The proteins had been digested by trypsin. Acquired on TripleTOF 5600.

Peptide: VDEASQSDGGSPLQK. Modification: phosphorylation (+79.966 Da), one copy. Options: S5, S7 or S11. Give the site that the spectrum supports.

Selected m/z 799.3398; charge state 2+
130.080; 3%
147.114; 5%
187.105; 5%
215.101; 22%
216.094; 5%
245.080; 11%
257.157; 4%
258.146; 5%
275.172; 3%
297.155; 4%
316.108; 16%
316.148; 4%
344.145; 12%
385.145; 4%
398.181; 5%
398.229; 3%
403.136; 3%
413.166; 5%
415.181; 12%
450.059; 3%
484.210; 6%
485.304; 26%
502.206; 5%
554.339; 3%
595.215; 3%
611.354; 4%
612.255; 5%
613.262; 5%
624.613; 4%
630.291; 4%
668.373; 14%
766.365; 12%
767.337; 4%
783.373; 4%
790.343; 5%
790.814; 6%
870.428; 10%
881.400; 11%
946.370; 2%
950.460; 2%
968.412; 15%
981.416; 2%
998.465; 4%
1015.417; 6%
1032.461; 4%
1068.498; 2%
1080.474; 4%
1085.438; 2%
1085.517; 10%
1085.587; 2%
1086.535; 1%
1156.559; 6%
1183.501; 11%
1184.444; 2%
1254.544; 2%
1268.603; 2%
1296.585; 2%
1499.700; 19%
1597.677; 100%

The site of modification is S11; the peptide is VDEASQSDGGS(ph)PLQK. A fit to y_7 at 766.365 and b_10 at 946.370 is obtained with S11 and not with S7. The fragment evidence, b_5 at 502.206, y_7 at 766.365 and y_9 at 968.412, agrees with S11 but not with S5.

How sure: very high, 99%
What each peak is: 147.114 y_1 | 187.105 a_2 | 215.101 b_2 | 258.146 y_2-NH3 | 275.172 y_2 | 316.148 a_3 | 344.145 b_3 | 415.181 b_4 | 484.210 b_5-H2O | 485.304 y_4 | 502.206 b_5 | 554.339 y_5-H3PO4 | 611.354 y_6-H3PO4 | 612.255 b_6-H2O | 668.373 y_7-H3PO4 | 766.365 y_7 | 790.343 parent-H2O^2 | 790.814 parent-NH3^2 | 870.428 y_9-H3PO4 | 946.370 b_10 | 968.412 y_9 | 1085.517 y_11-H3PO4 | 1156.559 y_12-H3PO4 | 1183.501 y_11 | 1254.544 y_12 | 1597.677 parent